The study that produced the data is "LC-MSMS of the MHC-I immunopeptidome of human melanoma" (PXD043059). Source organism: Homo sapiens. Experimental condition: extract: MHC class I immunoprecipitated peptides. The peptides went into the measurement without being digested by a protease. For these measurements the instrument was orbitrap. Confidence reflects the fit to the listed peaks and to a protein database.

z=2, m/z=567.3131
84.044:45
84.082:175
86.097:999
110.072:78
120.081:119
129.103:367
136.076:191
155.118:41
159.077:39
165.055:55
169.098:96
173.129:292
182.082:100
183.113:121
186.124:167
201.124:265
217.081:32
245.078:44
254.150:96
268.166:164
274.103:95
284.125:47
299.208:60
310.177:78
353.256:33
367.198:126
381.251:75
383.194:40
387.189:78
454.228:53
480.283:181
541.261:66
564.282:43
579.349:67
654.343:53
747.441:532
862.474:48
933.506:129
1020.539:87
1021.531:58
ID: LSADPAVLGKY
Probability: 99%
PTMs: none
Formula: C52H84N12O16
Precursor error: -1.0 ppm
Cleavages seen: 9 of 10
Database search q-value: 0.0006
Protein: Transcription factor HES-4 (HES4, Q9HCC6)
Position in protein: 100-110
Species: Homo sapiens
Observed mass: 1132.612 Da
Residues whose order the peaks leave open: P5-A6
Peak identities: 84.08 -> imm(K-NH3); 86.10 -> imm(L/I); 136.08 -> imm(Y); 159.08 -> int SA; 169.10 -> int PA; 173.13 -> a2; 182.08 -> y1; 183.11 -> b2-H2O; 186.12 -> int GK; 201.12 -> b2; 254.15 -> b3-H2O; 268.17 -> int PAV; 274.10 -> int SAD; 284.13 -> int ADP; 299.21 -> int LGK; 310.18 -> y2; 367.20 -> y3; 381.25 -> int PAVL; 383.19 -> int DPAV; 387.19 -> b4; 480.28 -> y4; 579.35 -> y5; 654.34 -> b7; 747.44 -> y7; 862.47 -> y8; 933.51 -> y9; 1020.54 -> y10